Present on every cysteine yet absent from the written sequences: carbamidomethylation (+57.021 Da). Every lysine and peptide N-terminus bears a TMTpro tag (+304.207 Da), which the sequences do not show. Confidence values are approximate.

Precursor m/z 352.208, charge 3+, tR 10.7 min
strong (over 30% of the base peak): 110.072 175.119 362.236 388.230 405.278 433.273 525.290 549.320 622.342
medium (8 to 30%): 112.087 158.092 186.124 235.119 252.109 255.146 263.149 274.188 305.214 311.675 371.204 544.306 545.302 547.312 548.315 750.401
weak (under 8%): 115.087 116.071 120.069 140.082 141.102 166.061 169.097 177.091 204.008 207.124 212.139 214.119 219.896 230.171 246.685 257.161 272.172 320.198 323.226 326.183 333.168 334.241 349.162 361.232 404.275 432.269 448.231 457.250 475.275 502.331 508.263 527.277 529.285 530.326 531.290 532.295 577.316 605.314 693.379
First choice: GAPHNVR
Confidence in the match: 99%
Modifications: only the fixed ones | Chemical formula: C39[13C]7H76N14[15N]2O12 | Bonds covered: 6 of 6 | Specificity: one end was not made by the enzyme
Labelled peaks: imm(H) (110.072); imm(R-NH3) (112.087); int(AP-CO) (141.102); y1-NH3 (158.092); int(AP) (169.097); y1 (175.119); int(NV-CO) (186.124); int(PH-CO) (207.124); int(NV) (214.119); int(PH) (235.119); int(HN) (252.109); y2-NH3 (257.161); y4(2+) (263.149); y2 (274.188); whole tag (305.214); y5(2+) (311.675); a1 (334.241); int(PHN) (349.162); b1 (362.236); y3-NH3 (371.204); y3 (388.230); a2 (405.278); b2 (433.273); int(PHNV) (448.231); a3 (502.331); y4-NH3 (508.263); y4 (525.290); b3 (530.326); y5-NH3 (605.314); y5 (622.342); y6 (693.379)

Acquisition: Sample: Arabidopsis thaliana. Conditions of this sample: material: seedlings; medium: MS solid medium. Proteins were digested with trypsin. The mass spectrometer used was Q Exactive HF, with HCD as the fragmentation method.